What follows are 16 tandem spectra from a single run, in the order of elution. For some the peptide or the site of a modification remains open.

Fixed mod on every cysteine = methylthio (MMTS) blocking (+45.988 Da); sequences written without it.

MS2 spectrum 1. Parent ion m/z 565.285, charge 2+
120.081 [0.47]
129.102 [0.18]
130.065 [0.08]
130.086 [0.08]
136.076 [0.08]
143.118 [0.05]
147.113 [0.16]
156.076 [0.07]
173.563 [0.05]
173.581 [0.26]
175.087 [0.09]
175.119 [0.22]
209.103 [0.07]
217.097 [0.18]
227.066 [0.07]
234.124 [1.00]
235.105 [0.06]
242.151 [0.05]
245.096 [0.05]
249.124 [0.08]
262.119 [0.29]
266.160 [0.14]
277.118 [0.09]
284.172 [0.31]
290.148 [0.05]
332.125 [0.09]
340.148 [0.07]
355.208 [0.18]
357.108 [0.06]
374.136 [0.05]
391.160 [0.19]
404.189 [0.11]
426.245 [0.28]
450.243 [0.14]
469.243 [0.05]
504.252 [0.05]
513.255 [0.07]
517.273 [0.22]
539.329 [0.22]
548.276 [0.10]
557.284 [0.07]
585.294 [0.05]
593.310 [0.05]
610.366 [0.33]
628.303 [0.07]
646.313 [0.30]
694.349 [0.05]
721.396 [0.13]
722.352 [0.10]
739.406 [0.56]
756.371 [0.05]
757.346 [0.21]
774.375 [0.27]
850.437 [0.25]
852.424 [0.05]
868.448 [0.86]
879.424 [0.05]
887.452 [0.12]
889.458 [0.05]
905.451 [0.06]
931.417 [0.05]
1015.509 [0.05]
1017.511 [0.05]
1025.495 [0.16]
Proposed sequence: NFEEALAAHK 0.99
Calculated monoisotopic mass: 1128.5564 Da
Matched intensity: 61%
Specificity: one end was not made by the enzyme
Fragment annotation: y1 = 147.113, y2 = 284.172, y3 = 355.208, y4 = 426.245, y5 = 539.329, y6 = 610.366, y7 = 739.406, y8 = 868.448, y9 = 1015.509, b2 = 262.119, b3 = 391.160, y1-H2O = 129.102, y1-NH3 = 130.086, y2-H2O = 266.160, y7-H2O = 721.396, y8-H2O = 850.437, b3-NH3 = 374.136, b7-H2O = 757.346, a2 = 234.124, internal AH = 209.103, internal FE-CO = 249.124, internal FE = 277.118, immonium F = 120.081

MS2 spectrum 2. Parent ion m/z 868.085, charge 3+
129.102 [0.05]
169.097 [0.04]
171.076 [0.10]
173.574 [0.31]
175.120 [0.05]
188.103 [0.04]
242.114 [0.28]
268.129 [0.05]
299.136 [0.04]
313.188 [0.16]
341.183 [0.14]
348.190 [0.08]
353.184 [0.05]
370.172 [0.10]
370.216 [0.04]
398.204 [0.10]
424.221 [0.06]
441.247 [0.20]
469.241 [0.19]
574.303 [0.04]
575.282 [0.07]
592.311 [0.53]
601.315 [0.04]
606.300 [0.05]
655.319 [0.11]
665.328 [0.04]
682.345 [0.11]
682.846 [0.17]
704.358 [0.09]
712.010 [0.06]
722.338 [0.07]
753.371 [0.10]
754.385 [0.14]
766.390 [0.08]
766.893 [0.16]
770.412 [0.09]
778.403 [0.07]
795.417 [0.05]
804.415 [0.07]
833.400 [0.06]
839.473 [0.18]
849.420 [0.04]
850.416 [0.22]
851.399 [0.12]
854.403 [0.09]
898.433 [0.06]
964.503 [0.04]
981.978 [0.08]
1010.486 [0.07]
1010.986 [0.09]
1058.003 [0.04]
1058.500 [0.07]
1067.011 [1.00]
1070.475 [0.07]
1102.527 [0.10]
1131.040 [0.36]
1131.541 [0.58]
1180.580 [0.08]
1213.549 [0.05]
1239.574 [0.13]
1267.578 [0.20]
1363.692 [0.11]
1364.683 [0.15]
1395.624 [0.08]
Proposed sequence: none found

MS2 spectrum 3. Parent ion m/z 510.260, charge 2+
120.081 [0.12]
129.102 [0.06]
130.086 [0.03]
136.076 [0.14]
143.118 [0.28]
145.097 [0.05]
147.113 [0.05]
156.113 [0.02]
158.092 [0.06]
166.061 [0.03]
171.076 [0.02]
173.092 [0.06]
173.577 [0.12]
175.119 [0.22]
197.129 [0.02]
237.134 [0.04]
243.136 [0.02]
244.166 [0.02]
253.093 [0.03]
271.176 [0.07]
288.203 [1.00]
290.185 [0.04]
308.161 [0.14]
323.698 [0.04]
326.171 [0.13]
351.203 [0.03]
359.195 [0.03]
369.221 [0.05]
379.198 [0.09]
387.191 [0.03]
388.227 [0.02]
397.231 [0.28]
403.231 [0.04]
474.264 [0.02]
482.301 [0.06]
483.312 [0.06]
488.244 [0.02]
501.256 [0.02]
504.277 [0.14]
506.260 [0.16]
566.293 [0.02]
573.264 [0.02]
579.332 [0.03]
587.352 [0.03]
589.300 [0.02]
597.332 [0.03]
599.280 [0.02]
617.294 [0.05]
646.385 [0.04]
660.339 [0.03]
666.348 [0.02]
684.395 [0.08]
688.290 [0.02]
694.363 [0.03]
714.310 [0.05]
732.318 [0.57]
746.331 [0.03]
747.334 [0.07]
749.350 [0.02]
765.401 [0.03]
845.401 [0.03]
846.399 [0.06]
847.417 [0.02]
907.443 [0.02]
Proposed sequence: LGAVM[Oxidation]EDLR 0.40 / GDYPLEAVR 0.30
Fragment annotation for the leading candidate: y1 = 175.119, y2 = 288.203, y3 = 403.231, b5 = 488.244, b6 = 617.294, b7 = 732.318, b8 = 845.401, y1-NH3 = 158.092, y2-NH3 = 271.176, b6-H2O = 599.280, b7-H2O = 714.310, a2 = 143.118, a6 = 589.300, parent-H2O++ = 501.256

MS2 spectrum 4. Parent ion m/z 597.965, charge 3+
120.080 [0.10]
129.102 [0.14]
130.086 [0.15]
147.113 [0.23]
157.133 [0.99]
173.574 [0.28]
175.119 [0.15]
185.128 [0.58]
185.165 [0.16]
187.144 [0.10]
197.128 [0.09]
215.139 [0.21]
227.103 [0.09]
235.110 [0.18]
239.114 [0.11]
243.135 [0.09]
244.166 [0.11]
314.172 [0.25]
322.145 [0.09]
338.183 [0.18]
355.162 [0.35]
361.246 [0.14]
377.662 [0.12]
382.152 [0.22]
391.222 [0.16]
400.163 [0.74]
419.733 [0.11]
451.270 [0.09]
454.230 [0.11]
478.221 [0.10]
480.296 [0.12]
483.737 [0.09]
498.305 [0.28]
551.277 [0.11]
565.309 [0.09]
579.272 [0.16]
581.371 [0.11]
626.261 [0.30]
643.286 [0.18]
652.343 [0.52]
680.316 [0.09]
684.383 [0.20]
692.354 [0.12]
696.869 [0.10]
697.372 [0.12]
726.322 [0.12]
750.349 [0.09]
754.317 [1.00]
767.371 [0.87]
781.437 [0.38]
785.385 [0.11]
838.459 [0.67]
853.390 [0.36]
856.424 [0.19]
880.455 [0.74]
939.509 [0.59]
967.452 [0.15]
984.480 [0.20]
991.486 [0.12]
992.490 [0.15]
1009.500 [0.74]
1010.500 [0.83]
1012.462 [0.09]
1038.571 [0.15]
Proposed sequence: DFHPEQVTGPWHTLK 0.99
Calculated monoisotopic mass: 1790.8740 Da
Matched intensity: 44%
Specificity: one end was not made by the enzyme
Fragment annotation: y1 = 147.113, y3 = 361.246, y4 = 498.305, y5 = 684.383, y6 = 781.437, y6++ = 391.222, y7 = 838.459, y7++ = 419.733, y8 = 939.509, y9 = 1038.571, y12++ = 696.869, b3 = 400.163, b5 = 626.261, b6 = 754.317, b6++ = 377.662, b7 = 853.390, y1-H2O = 129.102, y1-NH3 = 130.086, y4-H2O = 480.296, b3-H2O = 382.152, a2 = 235.110, a6 = 726.322, internal PEQ = 355.162, internal PEQV = 454.230, internal GPWH = 478.221, immonium F = 120.080, y12++ isotope = 697.372

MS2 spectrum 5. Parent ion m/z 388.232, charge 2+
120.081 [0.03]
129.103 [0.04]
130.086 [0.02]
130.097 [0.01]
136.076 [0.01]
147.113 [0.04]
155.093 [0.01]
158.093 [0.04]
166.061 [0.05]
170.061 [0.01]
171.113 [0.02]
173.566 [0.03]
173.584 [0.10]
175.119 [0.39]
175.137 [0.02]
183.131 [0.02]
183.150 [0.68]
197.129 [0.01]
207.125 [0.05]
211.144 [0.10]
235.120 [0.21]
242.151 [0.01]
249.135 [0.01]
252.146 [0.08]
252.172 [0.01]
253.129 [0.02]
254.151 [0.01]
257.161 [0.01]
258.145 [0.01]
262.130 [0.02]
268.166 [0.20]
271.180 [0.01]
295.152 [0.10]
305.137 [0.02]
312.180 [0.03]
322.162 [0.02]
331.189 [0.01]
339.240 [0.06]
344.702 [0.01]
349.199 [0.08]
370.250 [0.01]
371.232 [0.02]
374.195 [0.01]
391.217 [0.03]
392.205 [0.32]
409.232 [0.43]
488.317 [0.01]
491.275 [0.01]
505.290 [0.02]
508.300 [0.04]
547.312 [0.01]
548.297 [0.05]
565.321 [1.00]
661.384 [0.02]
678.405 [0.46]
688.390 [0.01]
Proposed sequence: PIGVPHR 0.99
Calculated monoisotopic mass: 774.4501 Da
Matched intensity: 82%
Specificity: one end was not made by the enzyme
Fragment annotation: y1 = 175.119, y2 = 312.180, y3 = 409.232, y4 = 508.300, y5 = 565.321, y6 = 678.405, b2 = 211.144, b3 = 268.166, y1-NH3 = 158.093, y2-NH3 = 295.152, y3-NH3 = 392.205, y4-NH3 = 491.275, y5-NH3 = 548.297, y6-NH3 = 661.384, a2 = 183.150, internal IG = 171.113, internal VP = 197.129, internal PH-CO = 207.125, internal PH = 235.120, internal GVP = 254.151

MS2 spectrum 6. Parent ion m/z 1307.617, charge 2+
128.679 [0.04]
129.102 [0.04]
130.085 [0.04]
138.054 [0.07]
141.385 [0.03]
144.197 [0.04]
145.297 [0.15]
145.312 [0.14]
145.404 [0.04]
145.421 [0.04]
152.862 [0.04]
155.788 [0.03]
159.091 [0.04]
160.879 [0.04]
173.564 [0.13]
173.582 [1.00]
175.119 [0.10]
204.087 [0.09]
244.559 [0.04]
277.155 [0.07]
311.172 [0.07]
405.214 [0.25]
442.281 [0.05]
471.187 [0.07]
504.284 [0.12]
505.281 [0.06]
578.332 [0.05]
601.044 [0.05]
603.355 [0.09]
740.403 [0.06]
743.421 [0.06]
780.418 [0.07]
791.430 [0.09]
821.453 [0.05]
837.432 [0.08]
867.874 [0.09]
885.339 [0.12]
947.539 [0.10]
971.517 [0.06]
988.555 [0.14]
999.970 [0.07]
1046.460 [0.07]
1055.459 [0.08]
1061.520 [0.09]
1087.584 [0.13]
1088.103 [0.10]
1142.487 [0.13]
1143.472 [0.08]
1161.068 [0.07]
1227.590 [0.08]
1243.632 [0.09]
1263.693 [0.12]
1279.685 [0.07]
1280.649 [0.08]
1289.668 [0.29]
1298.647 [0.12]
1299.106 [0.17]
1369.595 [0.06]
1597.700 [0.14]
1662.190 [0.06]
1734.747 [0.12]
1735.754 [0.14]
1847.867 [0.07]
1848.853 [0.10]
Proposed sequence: YIQVVYLHNNNISAVGQNDFCR as its M+1 isotope 0.99
Calculated monoisotopic mass: 2612.2264 Da
Matched intensity: 24%
Fragment annotation: y1 = 175.119, y3 = 471.187, y7 = 885.339, y9 = 1055.459, y10 = 1142.487, y12 = 1369.595, y14 = 1597.700, y15 = 1734.747, y15++ = 867.874, b2 = 277.155, b3 = 405.214, b4 = 504.284, b5 = 603.355, y15 isotope = 1735.754

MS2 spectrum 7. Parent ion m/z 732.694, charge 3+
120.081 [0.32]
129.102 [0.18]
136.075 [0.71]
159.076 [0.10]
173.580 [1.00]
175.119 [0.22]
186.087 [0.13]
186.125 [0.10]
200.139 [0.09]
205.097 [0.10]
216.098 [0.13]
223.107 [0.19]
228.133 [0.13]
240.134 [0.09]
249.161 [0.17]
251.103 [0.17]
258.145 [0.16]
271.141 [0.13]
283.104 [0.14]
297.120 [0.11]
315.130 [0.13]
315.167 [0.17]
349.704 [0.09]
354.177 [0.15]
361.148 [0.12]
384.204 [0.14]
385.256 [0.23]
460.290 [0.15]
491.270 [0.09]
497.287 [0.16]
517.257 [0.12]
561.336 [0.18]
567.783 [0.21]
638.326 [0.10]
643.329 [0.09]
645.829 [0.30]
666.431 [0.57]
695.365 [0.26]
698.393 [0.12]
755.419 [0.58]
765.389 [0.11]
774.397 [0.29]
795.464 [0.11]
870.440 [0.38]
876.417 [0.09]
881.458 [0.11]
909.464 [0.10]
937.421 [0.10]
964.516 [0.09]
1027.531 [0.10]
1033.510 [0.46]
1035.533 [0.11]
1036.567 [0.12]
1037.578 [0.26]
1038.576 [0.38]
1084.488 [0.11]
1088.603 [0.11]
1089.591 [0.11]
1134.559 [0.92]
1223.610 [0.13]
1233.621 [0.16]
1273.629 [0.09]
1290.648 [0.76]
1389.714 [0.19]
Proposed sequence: no peptide assigned

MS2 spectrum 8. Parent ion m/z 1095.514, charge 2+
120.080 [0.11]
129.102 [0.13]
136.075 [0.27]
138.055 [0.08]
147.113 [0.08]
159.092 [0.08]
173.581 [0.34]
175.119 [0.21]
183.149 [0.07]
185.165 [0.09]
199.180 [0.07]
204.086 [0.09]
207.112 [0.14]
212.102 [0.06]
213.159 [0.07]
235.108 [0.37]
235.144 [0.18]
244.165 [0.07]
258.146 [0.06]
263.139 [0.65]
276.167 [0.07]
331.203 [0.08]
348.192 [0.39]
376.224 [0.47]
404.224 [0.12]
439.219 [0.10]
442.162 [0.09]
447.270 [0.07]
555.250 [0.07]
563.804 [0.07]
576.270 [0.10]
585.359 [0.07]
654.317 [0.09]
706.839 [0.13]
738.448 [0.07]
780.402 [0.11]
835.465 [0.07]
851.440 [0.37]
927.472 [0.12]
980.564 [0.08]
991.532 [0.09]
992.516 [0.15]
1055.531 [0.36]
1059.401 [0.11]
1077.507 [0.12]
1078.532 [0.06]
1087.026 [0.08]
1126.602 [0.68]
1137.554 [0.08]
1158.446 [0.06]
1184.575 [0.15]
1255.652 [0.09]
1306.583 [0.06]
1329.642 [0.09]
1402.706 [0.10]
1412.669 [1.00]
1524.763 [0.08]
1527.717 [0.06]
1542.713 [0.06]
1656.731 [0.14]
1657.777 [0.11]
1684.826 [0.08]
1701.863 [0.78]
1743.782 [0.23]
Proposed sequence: AYLVSN[Deamidated]EPMEGAFNYVQTR 0.95
Calculated monoisotopic mass: 2189.0099 Da
Matched intensity: 41%
Fragment annotation: y1 = 175.119, y2 = 276.167, y3 = 404.224, y6 = 780.402, y7 = 927.472, y9 = 1055.531, y10 = 1184.575, y12 = 1412.669, y12++ = 706.839, y14 = 1656.731, y15 = 1743.782, b2 = 235.108, b3 = 348.192, a2 = 207.112, internal YLV = 376.224, immonium F = 120.080, immonium Y = 136.075

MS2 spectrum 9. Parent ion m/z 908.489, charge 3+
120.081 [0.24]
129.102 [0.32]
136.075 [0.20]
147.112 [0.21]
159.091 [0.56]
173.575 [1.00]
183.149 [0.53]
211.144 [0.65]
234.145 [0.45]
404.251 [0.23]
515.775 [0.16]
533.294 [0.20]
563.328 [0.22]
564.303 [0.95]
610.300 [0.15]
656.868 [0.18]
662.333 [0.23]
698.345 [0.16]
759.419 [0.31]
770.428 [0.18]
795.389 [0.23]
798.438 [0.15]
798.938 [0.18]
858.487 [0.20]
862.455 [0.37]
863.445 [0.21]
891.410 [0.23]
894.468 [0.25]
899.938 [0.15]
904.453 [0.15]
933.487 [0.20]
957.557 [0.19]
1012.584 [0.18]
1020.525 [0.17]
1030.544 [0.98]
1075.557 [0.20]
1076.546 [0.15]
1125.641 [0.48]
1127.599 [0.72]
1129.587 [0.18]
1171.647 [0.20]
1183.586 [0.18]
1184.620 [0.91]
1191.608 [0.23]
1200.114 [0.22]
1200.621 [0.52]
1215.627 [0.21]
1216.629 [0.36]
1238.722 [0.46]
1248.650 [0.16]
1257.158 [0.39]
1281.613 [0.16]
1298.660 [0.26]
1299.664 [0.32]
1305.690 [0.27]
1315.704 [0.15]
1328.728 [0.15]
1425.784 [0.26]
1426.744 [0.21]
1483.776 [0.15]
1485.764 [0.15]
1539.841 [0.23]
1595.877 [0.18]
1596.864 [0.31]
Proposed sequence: IPIGTLRPYLNWN[Deamidated]GPPASLEEAVSK 0.45 / IPIGTLRPYLNWNGPPASLEEAVSK as its M+1 isotope 0.10 / IPIGTLRPYLN[Deamidated]WNGPPASLEEAVSK 0.05
Fragment annotation for the leading candidate: y1 = 147.112, y2 = 234.145, y4 = 404.251, y5 = 533.294, y6 = 662.333, y8 = 862.455, y9 = 933.487, y10 = 1030.544, y10++ = 515.775, y11 = 1127.599, y11++ = 564.303, y12 = 1184.620, y13 = 1299.664, y22++ = 1200.621, y23++ = 1257.158, y24++ = 1305.690, b2 = 211.144, b11 = 1238.722, b13 = 1539.841, b13++ = 770.428, b14 = 1596.864, b14++ = 798.938, y1-H2O = 129.102, y13-H2O = 1281.613, y22-H2O++ = 1191.608, y23-NH3++ = 1248.650, a2 = 183.149, immonium Y = 136.075, immonium W = 159.091

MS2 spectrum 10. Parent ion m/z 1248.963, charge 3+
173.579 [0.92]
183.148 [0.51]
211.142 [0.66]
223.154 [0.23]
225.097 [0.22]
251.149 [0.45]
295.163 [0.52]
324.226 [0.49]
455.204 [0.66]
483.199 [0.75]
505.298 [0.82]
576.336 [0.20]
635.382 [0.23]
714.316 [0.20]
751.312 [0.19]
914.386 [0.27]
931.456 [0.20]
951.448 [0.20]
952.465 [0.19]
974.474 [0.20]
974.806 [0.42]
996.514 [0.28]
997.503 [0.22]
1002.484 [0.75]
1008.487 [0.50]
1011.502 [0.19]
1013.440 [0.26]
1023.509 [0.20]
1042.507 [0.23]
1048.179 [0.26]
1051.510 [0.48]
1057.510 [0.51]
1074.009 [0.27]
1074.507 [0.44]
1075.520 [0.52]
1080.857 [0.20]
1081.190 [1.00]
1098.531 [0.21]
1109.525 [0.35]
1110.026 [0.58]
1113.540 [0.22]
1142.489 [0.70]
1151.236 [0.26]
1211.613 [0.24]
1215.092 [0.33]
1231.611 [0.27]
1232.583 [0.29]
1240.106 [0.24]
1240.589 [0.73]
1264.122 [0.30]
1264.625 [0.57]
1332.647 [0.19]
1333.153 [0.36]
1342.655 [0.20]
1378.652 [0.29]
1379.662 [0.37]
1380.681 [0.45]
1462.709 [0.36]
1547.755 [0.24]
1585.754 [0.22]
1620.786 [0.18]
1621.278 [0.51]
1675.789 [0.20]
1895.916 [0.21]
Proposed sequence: VMDHPGNYVEPTIVTGLAHDAPIVHQETFAPILY 0.90
Calculated monoisotopic mass: 3743.8658 Da
Matched intensity: 36%
Specificity: one end was not made by the enzyme
Fragment annotation: y2 = 295.163, y4 = 505.298, y5 = 576.336, b4 = 483.199, b7 = 751.312, b8 = 914.386, b9 = 1013.440, b10 = 1142.489, b20++ = 1074.009, b21++ = 1109.525, b24++ = 1264.122, b25++ = 1332.647, b30++ = 1620.786, a4 = 455.204, internal PIL = 324.226, b20++ isotope = 1074.507, b21++ isotope = 1110.026, b24++ isotope = 1264.625, b25++ isotope = 1333.153, b30++ isotope = 1621.278

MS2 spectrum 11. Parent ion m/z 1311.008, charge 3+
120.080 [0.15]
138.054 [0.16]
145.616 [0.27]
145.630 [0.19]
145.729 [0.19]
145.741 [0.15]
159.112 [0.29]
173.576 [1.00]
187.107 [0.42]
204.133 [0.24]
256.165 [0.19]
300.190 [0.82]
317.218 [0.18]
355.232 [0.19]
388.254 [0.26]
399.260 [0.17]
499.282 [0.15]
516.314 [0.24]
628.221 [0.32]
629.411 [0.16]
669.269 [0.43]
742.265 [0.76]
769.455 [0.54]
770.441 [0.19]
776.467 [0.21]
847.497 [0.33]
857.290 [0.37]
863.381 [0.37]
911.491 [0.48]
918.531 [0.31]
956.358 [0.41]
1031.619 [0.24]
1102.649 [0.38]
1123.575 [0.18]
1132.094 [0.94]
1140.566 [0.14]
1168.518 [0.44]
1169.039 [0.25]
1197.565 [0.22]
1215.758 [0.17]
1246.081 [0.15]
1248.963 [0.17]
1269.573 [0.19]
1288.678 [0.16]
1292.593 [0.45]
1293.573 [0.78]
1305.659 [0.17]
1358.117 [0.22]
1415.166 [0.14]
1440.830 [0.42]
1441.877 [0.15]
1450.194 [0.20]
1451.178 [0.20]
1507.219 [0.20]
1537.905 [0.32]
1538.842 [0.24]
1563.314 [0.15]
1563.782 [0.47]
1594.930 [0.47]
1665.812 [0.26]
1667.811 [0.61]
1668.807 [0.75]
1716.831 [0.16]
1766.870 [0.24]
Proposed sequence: SVLVTTGFPTHFN[Deamidated]HEPPEETDGPPGAIALAAFLQALGK 0.70
Fragment annotation: y2 = 204.133, y3 = 317.218, y3++ = 159.112, y4 = 388.254, y5 = 516.314, y7 = 776.467, y8 = 847.497, y9 = 918.531, y10 = 1031.619, y11 = 1102.649, y12 = 1215.758, y15 = 1440.830, y16 = 1537.905, y16++ = 769.455, y17 = 1594.930, y23++ = 1132.094, y30++ = 1563.782, y32++ = 1665.812, y34++ = 1766.870, y36+++ = 1248.963, b2 = 187.107, b3 = 300.190, b4 = 399.260, b15 = 1668.807, b21++ = 1169.039, b22++ = 1197.565, b23++ = 1246.081, b27++ = 1415.166, b29++ = 1507.219, y5-NH3 = 499.282, y23-NH3++ = 1123.575, internal AIA = 256.165, internal PPEETD = 669.269, immonium F = 120.080

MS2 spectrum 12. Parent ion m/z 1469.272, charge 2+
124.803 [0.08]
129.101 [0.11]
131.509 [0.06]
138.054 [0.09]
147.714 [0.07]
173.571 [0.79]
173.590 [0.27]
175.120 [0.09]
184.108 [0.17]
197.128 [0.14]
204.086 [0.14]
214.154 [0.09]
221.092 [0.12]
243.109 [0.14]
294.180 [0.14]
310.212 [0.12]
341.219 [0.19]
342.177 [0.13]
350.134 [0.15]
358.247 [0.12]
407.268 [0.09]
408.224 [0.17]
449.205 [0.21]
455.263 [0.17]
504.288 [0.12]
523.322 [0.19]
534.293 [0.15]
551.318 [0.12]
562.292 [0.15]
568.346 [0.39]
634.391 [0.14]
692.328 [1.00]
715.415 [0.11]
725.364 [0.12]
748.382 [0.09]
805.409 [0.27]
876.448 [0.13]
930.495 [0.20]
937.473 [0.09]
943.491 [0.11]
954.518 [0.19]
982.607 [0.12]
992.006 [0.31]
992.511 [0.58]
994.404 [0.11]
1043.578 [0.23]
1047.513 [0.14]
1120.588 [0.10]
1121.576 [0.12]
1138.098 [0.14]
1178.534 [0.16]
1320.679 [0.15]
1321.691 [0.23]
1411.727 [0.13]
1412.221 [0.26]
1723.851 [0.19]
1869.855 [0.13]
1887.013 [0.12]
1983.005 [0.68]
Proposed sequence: LLNQVLGSEPPPVCAESLLSQAVEQLR as its M+1 isotope 0.90
Calculated monoisotopic mass: 2935.5147 Da
Matched intensity: 36%
Fragment annotation: y1 = 175.120, y6 = 715.415, y8 = 930.495, y9 = 1043.578, y17++ = 943.491, y18 = 1983.005, y18++ = 992.006, y26++ = 1412.221, b3 = 341.219, b5 = 568.346, b9 = 954.518, y19-H2O++ = 1047.513, b5-NH3 = 551.318, internal PPV = 294.180, internal NQV = 342.177, internal LNQV = 455.263, y18++ isotope = 992.511

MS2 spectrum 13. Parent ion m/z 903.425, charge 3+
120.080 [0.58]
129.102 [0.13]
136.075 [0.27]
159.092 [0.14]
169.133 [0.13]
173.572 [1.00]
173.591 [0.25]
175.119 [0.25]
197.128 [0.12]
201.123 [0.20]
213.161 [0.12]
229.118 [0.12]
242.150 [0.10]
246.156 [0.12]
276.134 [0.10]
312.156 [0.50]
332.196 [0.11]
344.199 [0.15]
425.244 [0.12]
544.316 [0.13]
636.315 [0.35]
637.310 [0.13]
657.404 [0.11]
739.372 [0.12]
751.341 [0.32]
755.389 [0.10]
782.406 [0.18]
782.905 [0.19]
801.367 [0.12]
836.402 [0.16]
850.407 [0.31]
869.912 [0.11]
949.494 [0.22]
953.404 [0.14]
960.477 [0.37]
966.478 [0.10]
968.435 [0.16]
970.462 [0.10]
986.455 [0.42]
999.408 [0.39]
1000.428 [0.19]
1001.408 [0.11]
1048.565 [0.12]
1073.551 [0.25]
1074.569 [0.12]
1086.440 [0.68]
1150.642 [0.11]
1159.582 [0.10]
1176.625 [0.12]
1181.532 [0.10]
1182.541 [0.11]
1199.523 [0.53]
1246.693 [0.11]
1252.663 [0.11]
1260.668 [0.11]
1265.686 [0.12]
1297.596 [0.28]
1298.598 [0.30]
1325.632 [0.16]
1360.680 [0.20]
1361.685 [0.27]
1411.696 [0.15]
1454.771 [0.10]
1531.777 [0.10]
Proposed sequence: ISN[Deamidated]GGLEEGQPVDLVLSCVDNFEAR 0.90
Calculated monoisotopic mass: 2707.2469 Da
Matched intensity: 45%
Fragment annotation: y1 = 175.119, y2 = 246.156, y5 = 636.315, y6 = 751.341, y7 = 850.407, y8 = 999.408, y9 = 1086.440, y10 = 1199.523, y11 = 1298.598, y12 = 1411.696, b2 = 201.123, b8 = 801.367, b10 = 986.455, b13 = 1297.596, y10-H2O = 1181.532, b10-H2O = 968.435, internal PVD = 312.156, internal PVDL = 425.244, immonium F = 120.080, y10-H2O isotope = 1182.541

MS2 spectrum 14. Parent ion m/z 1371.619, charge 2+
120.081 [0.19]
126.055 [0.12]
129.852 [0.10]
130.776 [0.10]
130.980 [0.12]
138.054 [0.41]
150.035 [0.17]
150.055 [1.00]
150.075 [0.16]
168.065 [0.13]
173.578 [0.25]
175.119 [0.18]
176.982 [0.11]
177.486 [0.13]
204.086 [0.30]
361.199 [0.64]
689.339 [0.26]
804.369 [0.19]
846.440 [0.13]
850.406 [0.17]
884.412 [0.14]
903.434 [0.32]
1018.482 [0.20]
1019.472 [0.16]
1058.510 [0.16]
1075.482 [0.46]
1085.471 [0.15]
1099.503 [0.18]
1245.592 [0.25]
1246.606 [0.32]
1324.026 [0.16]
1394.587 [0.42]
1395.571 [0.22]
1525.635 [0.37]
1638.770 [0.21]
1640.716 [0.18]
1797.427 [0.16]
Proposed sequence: IFDENELELLMCGLGDVDVNDWR as its M+1 isotope 0.90
Calculated monoisotopic mass: 2740.2183 Da
Matched intensity: 40%
Fragment annotation: y1 = 175.119, y2 = 361.199, y5 = 689.339, y6 = 804.369, y7 = 903.434, y9 = 1075.482, y11 = 1245.592, y12 = 1394.587, y13 = 1525.635, immonium F = 120.081, y11 isotope = 1246.606

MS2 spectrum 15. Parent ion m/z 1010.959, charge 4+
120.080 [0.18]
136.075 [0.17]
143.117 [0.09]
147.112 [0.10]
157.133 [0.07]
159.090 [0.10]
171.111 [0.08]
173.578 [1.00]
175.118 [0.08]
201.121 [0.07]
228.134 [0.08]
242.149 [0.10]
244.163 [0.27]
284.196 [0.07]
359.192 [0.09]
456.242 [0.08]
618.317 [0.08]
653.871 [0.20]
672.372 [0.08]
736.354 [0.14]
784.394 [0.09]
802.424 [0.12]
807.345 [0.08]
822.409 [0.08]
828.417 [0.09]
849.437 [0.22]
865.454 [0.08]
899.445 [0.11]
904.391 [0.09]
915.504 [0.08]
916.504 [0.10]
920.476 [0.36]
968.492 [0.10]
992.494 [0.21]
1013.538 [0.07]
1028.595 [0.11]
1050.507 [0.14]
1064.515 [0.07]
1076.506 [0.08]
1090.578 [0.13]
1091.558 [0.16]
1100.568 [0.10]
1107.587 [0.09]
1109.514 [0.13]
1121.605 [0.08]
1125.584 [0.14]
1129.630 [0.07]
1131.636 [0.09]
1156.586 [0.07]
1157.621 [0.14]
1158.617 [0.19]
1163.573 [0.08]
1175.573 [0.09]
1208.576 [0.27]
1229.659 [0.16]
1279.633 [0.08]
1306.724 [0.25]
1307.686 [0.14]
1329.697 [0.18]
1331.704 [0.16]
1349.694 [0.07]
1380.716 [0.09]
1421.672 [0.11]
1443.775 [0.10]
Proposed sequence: GILGYTEDQVVSCDFNSNSHSSTFDAGAGIALNDNFVK as its M+2 isotope 0.55
Fragment annotation: y1 = 147.112, y6 = 736.354, y7 = 849.437, y8 = 920.476, y10 = 1090.578, b2 = 171.111, b3 = 284.196, b10 = 1076.506, b11 = 1175.573, a2 = 143.117, immonium F = 120.080, immonium Y = 136.075

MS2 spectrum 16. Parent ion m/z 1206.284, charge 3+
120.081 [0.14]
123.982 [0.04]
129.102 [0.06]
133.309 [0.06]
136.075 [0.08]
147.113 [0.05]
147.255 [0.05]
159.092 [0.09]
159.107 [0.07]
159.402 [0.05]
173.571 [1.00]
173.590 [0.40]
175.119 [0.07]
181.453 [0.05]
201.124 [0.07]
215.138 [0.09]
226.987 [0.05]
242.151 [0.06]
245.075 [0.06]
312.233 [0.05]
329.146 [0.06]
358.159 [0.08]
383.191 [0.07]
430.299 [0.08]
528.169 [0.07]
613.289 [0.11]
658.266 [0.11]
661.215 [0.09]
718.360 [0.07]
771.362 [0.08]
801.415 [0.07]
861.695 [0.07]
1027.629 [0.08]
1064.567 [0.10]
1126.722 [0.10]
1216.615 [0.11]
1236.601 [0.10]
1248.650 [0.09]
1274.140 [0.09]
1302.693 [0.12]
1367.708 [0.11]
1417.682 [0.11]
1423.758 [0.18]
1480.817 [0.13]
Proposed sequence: IDNADELLESFLEGFHDESTQ[Deamidated]VQLQLLTAIVK 0.40 / IDNADELLESFLEGFHDESTQVQLQLLTAIVK as its M+1 isotope 0.10
Fragment annotation for the leading candidate: y1 = 147.113, y4 = 430.299, y10 = 1126.722, y19++ = 1064.567, y23++ = 1302.693, y25++ = 1423.758, b6 = 658.266, b7 = 771.362, y1-H2O = 129.102, a2 = 201.124, internal DEL = 358.159, immonium F = 120.081

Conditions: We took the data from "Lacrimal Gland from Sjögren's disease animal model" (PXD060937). The sample material stems from Mus musculus. Lacrimal glands lysed in 8 M urea buffer, sonicated; 200 µg protein digested with trypsin/Lys-C on S-Trap; nanoLC (C18, 120 min gradient) on Orbitrap Fusion, DDA top-20 HCD, label-free quantitation. Protease used: trypsin. Instrument and fragmentation method: Orbitrap Fusion ETD, HCD.